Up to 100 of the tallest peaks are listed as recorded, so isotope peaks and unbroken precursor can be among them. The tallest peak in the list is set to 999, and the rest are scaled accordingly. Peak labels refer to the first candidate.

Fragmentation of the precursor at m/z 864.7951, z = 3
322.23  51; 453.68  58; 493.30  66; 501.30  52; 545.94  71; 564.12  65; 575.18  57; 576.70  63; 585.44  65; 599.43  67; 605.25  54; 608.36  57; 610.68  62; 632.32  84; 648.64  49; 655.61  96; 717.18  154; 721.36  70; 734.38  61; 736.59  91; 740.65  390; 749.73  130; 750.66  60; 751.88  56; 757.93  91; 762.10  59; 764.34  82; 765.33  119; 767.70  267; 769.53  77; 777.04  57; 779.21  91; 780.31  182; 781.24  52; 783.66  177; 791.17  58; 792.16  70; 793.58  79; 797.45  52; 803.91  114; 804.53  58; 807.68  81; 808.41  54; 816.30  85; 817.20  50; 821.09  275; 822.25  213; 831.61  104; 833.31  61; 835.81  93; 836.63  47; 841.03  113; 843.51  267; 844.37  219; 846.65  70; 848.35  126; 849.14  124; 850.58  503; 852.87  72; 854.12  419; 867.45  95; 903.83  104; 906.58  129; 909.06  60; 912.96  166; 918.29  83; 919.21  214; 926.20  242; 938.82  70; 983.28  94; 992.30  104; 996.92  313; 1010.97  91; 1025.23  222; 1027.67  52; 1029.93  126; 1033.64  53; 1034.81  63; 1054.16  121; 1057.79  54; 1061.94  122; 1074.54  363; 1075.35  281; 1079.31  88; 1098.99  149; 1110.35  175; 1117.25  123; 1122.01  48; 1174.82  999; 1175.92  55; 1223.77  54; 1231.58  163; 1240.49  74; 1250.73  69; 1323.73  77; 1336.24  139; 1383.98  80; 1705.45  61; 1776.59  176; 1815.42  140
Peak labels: 780.31 = y15²⁺ | 1033.64 = b9 | 804.53 = b14²⁺ | 854.12 = b15²⁺ | 996.92 = b18²⁺ | 1025.23 = b19²⁺ | 1110.35 = b21²⁺ | 1174.82 = b22²⁺ | 1231.58 = b23²⁺ | 918.29 = y17²⁺ or b16²⁺ | 1074.54 = y20²⁺ or b20²⁺
Shortlist:
1. FEAPEALFQPHLINVEGVGVAELL (prob. 0.99)
Modifications: none
Theoretical neutral mass: 2591.3635 Da
Precursor error: -0.0 ppm
Bonds covered: 8 of 23
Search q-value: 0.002
From protein: Actin-related protein 2 (ACTR2, P61160)
Location: 259-282
Residues whose order the peaks leave open: F1-Q9, P10-N14, E16-V18, V20-A21

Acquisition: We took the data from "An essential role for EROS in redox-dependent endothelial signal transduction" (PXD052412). Sample organism: Homo sapiens. Experimental condition: strain: HUVEC; material: cells. The peptides come from proteins digested with trypsin. The peptide ions were fragmented by CID; the mass spectrometer was LTQ Orbitrap Elite. Fragment m/z values are accurate only to about 0.5.